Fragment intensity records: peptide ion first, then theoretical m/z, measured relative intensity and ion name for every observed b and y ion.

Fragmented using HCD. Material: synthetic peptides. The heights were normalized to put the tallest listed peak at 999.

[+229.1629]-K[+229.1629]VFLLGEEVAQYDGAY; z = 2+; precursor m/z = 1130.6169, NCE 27
182.08  20 y1
310.14  20 y3
425.17  20 y4
587.43  60 b1
588.23  120 y5
686.50  60 b2
687.92  280 b8^2
716.29  100 y6
737.46  470 b9^2
772.98  500 b10^2
787.33  80 y7
833.56  70 b3
837.01  999 b11^2
886.39  20 y8
918.54  390 b12^2
946.65  100 b4
976.05  839 b13^2
1004.56  480 b14^2
1040.08  669 b15^2
1059.73  160 b5
1116.75  30 b6
1201.50  20 y11
1245.80  60 b7
1374.84  100 b8
1473.91  130 b9
1544.95  100 b10
1673.00  40 b11

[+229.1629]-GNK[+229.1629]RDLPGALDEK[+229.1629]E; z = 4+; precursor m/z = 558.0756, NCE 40
148.06  100 y1
287.19  50 b1
343.88  819 b5^3
379.75  80 b3^2
381.57  100 b6^3
432.93  230 b8^3
456.61  240 b9^3
494.30  230 b10^3
505.32  509 y2
515.31  420 b5^2
532.65  999 b11^3
544.30  70 y8^2
575.66  110 b12^3
634.36  490 y3
648.89  360 b8^2
684.41  559 b9^2
694.75  60 b13^3
749.39  699 y4
798.47  470 b11^2
862.47  180 y5
1087.58  90 y8
1200.67  80 y9

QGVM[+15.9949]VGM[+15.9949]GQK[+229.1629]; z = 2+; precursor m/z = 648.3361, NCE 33
186.09  120 b2
285.16  240 b3
376.28  240 y1
432.19  200 b4
432.74  120 y6^2
504.33  130 y2
506.26  250 y7^2
531.26  90 b5
561.36  589 y3
708.39  180 y4
765.41  999 y5
864.48  350 y6
1011.52  90 y7

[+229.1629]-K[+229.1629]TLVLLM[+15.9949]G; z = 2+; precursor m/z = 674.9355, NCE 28
223.07  220 y2
336.16  130 y3
449.24  50 y4
450.82  240 b4^2
507.36  539 b5^2
548.31  10 y5
563.90  999 b6^2
587.43  30 b1
637.42  599 b7^2
688.48  10 b2
801.56  30 b3
900.63  90 b4
1013.71  100 b5
1126.80  80 b6

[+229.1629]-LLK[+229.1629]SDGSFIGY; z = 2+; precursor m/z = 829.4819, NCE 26
239.10  10 y2
343.25  50 b1
352.19  20 y3
456.34  30 b2
508.33  490 b5^2
536.84  20 b6^2
580.36  90 b7^2
643.31  20 y6
653.89  539 b8^2
710.43  999 b9^2
738.94  420 b10^2
813.60  40 b3
1015.66  50 b5
1159.71  30 b7
1202.63  40 y9
1306.78  50 b8
1315.71  60 y10

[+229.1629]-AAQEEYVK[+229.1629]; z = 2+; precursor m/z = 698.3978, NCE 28
301.21  639 b1
372.24  490 b2
376.28  999 y1
475.34  340 y2
500.30  430 b3
629.35  460 b4
638.41  599 y3
758.39  569 b5
767.45  450 y4
896.49  280 y5
921.45  320 b6
1020.52  430 b7
1024.55  200 y6
1095.59  400 y7

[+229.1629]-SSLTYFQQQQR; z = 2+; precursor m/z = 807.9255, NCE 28
175.12  879 y1
303.18  150 y2
317.20  799 b1
404.23  609 b2
431.24  180 y3
517.32  999 b3
559.29  250 y4
618.37  939 b4
687.35  360 y5
781.43  929 b5
834.42  639 y6
928.50  569 b6
997.48  370 y7
1056.56  529 b7
1098.53  569 y8
1184.61  280 b8
1211.62  300 y9
1298.65  320 y10
1312.67  180 b9
1440.73  120 b10

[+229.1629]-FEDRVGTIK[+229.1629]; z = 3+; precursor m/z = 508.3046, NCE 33
376.28  110 y1
377.24  20 b1
389.21  40 b4^2
451.80  100 y6^2
489.36  50 y2
506.28  70 b2
509.32  999 y7^2
574.32  20 b8^2
590.41  20 y3
621.31  70 b3
647.43  60 y4
746.50  30 y5